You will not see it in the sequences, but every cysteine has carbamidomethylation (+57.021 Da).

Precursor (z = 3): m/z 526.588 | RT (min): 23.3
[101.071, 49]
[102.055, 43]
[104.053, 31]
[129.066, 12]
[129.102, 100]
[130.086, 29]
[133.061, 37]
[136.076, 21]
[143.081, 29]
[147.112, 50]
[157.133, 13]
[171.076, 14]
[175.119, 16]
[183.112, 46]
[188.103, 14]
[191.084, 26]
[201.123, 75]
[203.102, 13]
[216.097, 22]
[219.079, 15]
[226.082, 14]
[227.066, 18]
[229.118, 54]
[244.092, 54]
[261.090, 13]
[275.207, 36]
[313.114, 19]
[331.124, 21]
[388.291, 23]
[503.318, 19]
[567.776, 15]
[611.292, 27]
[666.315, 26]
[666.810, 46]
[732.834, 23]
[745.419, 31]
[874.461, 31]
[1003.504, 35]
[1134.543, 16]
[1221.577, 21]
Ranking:
1) LDQSMEENQDLKK: 99%
Modifications: none; Chemical formula: C64H108N18O26S; Taxon: Homo sapiens; Measured neutral mass: 1576.742 Da; Order taken from the database: N8-Q9
Ions assigned: 147.112: y1 | 275.207: y2 | 388.291: y3 | 503.318: y4 | 745.419: y6 | 874.461: y7 | 1003.504: y8 | 1134.543: y9 | 567.776: y9 2+ | 1221.577: y10 | 611.292: y10 2+ | 732.834: y12 2+ | 229.118: b2 | 129.102: y1-H2O | 130.086: y1-NH3 | 666.315: y11-H2O 2+ | 666.810: y11-NH3 2+ | 201.123: a2 | 188.103: internal QS-CO | 191.084: internal SM-CO | 216.097: internal QS | 219.079: internal SM | 244.092: internal DQ | 261.090: internal ME | 313.114: internal DQS-H2O | 331.124: internal DQS | 101.071: imm. Q | 102.055: imm. E | 104.053: imm. M

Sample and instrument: This sample is of Homo sapiens origin. The sample: method: strong cation exchange fractionation; extract: strong cation exchange peptide fraction; fraction: SCX fraction 3. Digestion: trypsin. Ions fragmented via HCD.